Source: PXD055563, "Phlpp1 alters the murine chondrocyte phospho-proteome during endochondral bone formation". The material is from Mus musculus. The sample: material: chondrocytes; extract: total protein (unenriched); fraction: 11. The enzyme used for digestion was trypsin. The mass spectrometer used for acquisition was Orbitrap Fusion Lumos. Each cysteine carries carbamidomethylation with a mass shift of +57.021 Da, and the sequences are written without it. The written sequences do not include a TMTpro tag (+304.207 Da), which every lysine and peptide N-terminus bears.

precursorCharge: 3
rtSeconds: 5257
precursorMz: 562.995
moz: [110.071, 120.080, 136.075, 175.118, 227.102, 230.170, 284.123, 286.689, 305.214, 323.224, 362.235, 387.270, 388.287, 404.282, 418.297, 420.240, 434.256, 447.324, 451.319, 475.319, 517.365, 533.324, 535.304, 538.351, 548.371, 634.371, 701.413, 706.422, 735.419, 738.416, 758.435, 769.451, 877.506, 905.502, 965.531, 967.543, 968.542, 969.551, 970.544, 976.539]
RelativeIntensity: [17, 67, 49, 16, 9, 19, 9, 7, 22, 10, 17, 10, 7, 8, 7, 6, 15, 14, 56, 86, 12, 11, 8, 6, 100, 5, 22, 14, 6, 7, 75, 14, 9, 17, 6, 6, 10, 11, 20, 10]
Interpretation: GLPEGFAYPK
ID confidence: almost certain
Mods: only the fixed ones | Elemental formula: C68[13C]14H125N13[15N]4O20 | Calculated monoisotopic mass: 1685.9638 Da | Bond coverage: 8 of 9 | Protein: Sulfide:quinone oxidoreductase, mitochondrial (Sqor, Q9R112) | Protein positions: 156-165 | Measured neutral mass: 1685.963 Da
Identified fragments:
m/z 451.319: y1
m/z 548.371: y2
m/z 362.235: b1
m/z 475.319: b2
m/z 701.413: b4
m/z 758.435: b5
m/z 905.502: b6
m/z 976.539: b7
m/z 447.324: a2
m/z 877.506: a6
m/z 227.102: internal-PE
m/z 284.123: internal-PEG
m/z 120.080: imm F
m/z 136.075: imm Y
m/z 305.214: whole tag